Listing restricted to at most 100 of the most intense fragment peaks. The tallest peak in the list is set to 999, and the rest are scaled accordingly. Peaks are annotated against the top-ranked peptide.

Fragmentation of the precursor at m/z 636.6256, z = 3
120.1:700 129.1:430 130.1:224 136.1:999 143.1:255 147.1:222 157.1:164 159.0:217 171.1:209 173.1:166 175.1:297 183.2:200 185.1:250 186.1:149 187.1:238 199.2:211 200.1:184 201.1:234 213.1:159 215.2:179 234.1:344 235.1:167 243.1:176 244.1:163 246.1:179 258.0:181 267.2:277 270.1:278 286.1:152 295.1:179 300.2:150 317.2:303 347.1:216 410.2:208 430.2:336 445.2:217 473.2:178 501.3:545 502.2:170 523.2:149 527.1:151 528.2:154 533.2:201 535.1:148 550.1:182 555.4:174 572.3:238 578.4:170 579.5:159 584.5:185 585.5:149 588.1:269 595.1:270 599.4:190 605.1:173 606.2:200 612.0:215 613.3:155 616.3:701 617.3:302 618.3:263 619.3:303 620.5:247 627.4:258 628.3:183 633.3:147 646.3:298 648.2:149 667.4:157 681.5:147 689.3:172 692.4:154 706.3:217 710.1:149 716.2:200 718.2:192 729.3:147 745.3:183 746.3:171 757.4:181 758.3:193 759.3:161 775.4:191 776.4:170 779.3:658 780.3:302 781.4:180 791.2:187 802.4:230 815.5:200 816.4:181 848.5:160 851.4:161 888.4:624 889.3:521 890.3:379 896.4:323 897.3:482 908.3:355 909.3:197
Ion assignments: 175.1 [y1] | 246.1 [y2] | 317.2 [y3] | 430.2 [y4] | 501.3 [y5] | 616.3 [y6] | 779.3 [y7] | 908.3 [y8] | 295.1 [b2] | 410.2 [b3] | 595.1 [b5] | 758.3 [b6] | 157.1 [y1-H2O] | 120.1 [immonium F] | 136.1 [immonium Y] | 502.2 [y5 13C] | 617.3 [y6 13C] | 780.3 [y7 13C] | 909.3 [y8 13C]
Possible sequences:
1. FFDANYGGQEYDALAAR, probability 0.99
Formula: C86H118N22O28 | Calculated monoisotopic mass: 1906.8486 Da | Explained intensity: 29% | Neutral mass: 1906.855 Da | Residues the ladder does not order: A4-N5, G7-Q9

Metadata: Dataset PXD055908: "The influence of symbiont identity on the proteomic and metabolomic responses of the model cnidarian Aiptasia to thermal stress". The sample is from Exaiptasia diaphana. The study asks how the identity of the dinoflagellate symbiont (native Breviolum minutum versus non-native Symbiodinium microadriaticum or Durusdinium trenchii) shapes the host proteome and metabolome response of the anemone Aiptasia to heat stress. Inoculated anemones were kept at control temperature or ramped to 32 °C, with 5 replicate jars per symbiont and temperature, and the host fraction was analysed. Protease: trypsin. Instrument used: Orbitrap Fusion Lumos. Fragmentation used: HCD. MS2 resolution: low (0.5 m/z tolerance).